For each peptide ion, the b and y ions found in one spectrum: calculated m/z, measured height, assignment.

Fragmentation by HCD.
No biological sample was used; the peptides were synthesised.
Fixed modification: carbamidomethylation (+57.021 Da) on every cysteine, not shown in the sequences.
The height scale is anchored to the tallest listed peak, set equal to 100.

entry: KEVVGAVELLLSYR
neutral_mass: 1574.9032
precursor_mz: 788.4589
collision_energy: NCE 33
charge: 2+
peakList:
  - [1120.636, 100, "y10"]
  - [1219.704, 53, "y11"]
  - [1318.773, 36, "y12"]
  - [357.213, 30, "b3"]
  - [992.578, 27, "y8"]
  - [893.509, 25, "y7"]
  - [1447.816, 20, "y13"]
  - [1063.615, 19, "y9"]
  - [258.145, 16, "b2"]
  - [456.282, 16, "b4"]
  - [764.466, 15, "y6"]
  - [425.214, 9, "y3"]
  - [538.298, 9, "y4"]
  - [584.340, 9, "b6"]
  - [651.382, 9, "y5"]
  - [175.119, 7, "y1"]
  - [683.409, 6, "b7"]
  - [513.303, 4, "b5"]
  - [338.182, 3, "y2"]
  - [812.451, 3, "b8"]
  - [925.535, 3, "b9"]
  - [1038.619, 2, "b10"]
  - [1151.703, 2, "b11"]

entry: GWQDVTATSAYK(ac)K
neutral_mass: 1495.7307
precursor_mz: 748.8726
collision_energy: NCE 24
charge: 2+
peakList:
  - [911.483, 100, "y8"]
  - [1125.579, 50, "y10"]
  - [810.436, 35, "y7"]
  - [739.398, 32, "y6"]
  - [244.108, 23, "b2"]
  - [586.262, 23, "b5"]
  - [627.322, 23, "y11²⁺"]
  - [487.194, 20, "b4"]
  - [1010.552, 20, "y9"]
  - [638.351, 16, "y5"]
  - [1253.637, 15, "y11"]
  - [372.167, 13, "b3"]
  - [147.113, 8, "y1"]
  - [317.218, 8, "y2"]
  - [480.282, 8, "y3"]
  - [551.319, 7, "y4"]
  - [687.310, 7, "b6"]
  - [758.347, 4, "b7"]
  - [859.394, 4, "b8"]
  - [720.362, 3, "y12²⁺"]
  - [1350.632, 3, "b12"]
  - [1180.527, 1, "b11"]

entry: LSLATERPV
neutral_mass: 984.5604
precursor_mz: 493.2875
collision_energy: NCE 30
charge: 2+
peakList:
  - [672.367, 100, "y6"]
  - [601.330, 78, "y5"]
  - [785.452, 55, "y7"]
  - [872.484, 41, "y8"]
  - [201.123, 40, "b2"]
  - [500.283, 19, "y4"]
  - [215.139, 8, "y2"]
  - [314.207, 7, "b3"]
  - [371.240, 7, "y3"]
  - [771.436, 6, "b7"]
  - [118.086, 4, "y1"]
  - [385.245, 4, "b4"]
  - [393.229, 3, "y7²⁺"]

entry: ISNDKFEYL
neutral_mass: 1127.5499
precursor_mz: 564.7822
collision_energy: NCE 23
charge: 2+
peakList:
  - [1015.473, 100, "y8"]
  - [834.399, 90, "b7"]
  - [997.463, 90, "b8"]
  - [928.441, 77, "y7"]
  - [295.165, 63, "y2"]
  - [132.102, 51, "y1"]
  - [201.123, 50, "b2"]
  - [499.235, 32, "b8²⁺"]
  - [814.398, 13, "y6"]
  - [417.703, 9, "b7²⁺"]
  - [699.371, 8, "y5"]
  - [430.193, 7, "b4"]
  - [705.357, 7, "b6"]
  - [558.288, 5, "b5"]
  - [464.724, 3, "y7²⁺"]
  - [508.240, 3, "y8²⁺"]
  - [315.166, 2, "b3"]
  - [424.208, 2, "y3"]
  - [571.276, 2, "y4"]

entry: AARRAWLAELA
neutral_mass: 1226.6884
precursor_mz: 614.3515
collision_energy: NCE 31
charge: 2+
peakList:
  - [513.286, 100, "b9²⁺"]
  - [578.833, 60, "y10²⁺"]
  - [569.828, 35, "b10²⁺"]
  - [203.139, 15, "y2"]
  - [448.764, 10, "b8²⁺"]
  - [413.246, 8, "b7²⁺"]
  - [356.704, 4, "b6²⁺"]
  - [299.183, 3, "b3"]
  - [455.284, 3, "b4"]
  - [526.321, 3, "b5"]
  - [929.520, 3, "y8"]
  - [332.182, 2, "y3"]
  - [543.314, 2, "y9²⁺"]
  - [1025.564, 2, "b9"]
  - [403.219, 1, "y4"]

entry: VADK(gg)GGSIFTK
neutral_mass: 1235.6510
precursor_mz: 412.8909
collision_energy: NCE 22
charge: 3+
peakList:
  - [569.299, 100, "y10²⁺"]
  - [533.780, 70, "y9²⁺"]
  - [709.388, 57, "y7"]
  - [395.229, 41, "y3"]
  - [476.267, 31, "y8²⁺"]
  - [171.113, 28, "b2"]
  - [508.313, 15, "y4"]
  - [652.366, 15, "y6"]
  - [595.345, 13, "y5"]
  - [248.160, 12, "y2"]
  - [147.113, 9, "y1"]
  - [264.642, 9, "b4²⁺"]
  - [729.353, 9, "b7"]
  - [254.660, 5, "y4²⁺"]
  - [286.140, 4, "b3"]
  - [585.299, 4, "b5"]
  - [642.321, 4, "b6"]
  - [293.153, 3, "b5²⁺"]
  - [298.176, 3, "y5²⁺"]
  - [365.180, 3, "b7²⁺"]
  - [198.118, 2, "y3²⁺"]
  - [321.664, 2, "b6²⁺"]
  - [326.687, 2, "y6²⁺"]
  - [528.278, 2, "b4"]
  - [842.437, 2, "b8"]
  - [545.780, 1, "b10²⁺"]
  - [951.526, 1, "y8"]

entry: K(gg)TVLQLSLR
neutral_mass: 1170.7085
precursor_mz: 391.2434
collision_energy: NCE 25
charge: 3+
peakList:
  - [488.319, 100, "y4"]
  - [375.235, 79, "y3"]
  - [443.261, 66, "b3"]
  - [616.378, 44, "y5"]
  - [556.345, 40, "b4"]
  - [684.404, 32, "b5"]
  - [729.462, 12, "y6"]
  - [288.203, 10, "y2"]
  - [344.193, 10, "b2"]
  - [175.119, 9, "y1"]
  - [244.663, 5, "y4²⁺"]
  - [342.706, 4, "b5²⁺"]
  - [278.676, 3, "b4²⁺"]
  - [365.235, 3, "y6²⁺"]
  - [188.121, 2, "y3²⁺"]
  - [308.692, 2, "y5²⁺"]
  - [797.488, 1, "b6"]

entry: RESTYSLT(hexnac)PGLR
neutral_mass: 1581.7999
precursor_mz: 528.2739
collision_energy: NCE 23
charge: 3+
peakList:
  - [442.277, 100, "y4"]
  - [221.642, 27, "y4²⁺"]
  - [724.326, 27, "b6"]
  - [837.410, 23, "b7"]
  - [637.294, 10, "b5"]
  - [474.231, 8, "b4"]
  - [419.209, 7, "b7²⁺"]
  - [175.119, 3, "y1"]
  - [362.667, 3, "b6²⁺"]

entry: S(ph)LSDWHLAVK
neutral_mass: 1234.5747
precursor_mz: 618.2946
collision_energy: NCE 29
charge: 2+
peakList:
  - [147.113, 100, "y1"]
  - [955.500, 74, "y8"]
  - [478.253, 66, "y8²⁺"]
  - [317.218, 51, "y3"]
  - [753.441, 50, "y6"]
  - [868.468, 40, "y7"]
  - [567.361, 39, "y5"]
  - [246.181, 38, "y2"]
  - [430.302, 29, "y4"]
  - [534.795, 14, "y9²⁺"]
  - [281.090, 13, "b2"]
  - [377.224, 8, "y6²⁺"]
  - [806.287, 8, "b6"]
  - [990.408, 7, "b8"]
  - [368.122, 6, "b3"]
  - [545.242, 6, "b9²⁺"]
  - [1089.476, 6, "b9"]

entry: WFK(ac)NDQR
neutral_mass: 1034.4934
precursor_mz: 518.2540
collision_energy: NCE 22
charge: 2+
peakList:
  - [702.353, 100, "y5"]
  - [303.178, 61, "y2"]
  - [849.421, 38, "y6"]
  - [532.247, 37, "y4"]
  - [334.155, 30, "b2"]
  - [733.330, 27, "b5"]
  - [504.261, 24, "b3"]
  - [425.214, 14, "y6²⁺"]
  - [175.119, 8, "y1"]
  - [351.680, 6, "y5²⁺"]
  - [418.204, 5, "y3"]
  - [618.303, 2, "b4"]
  - [861.389, 2, "b6"]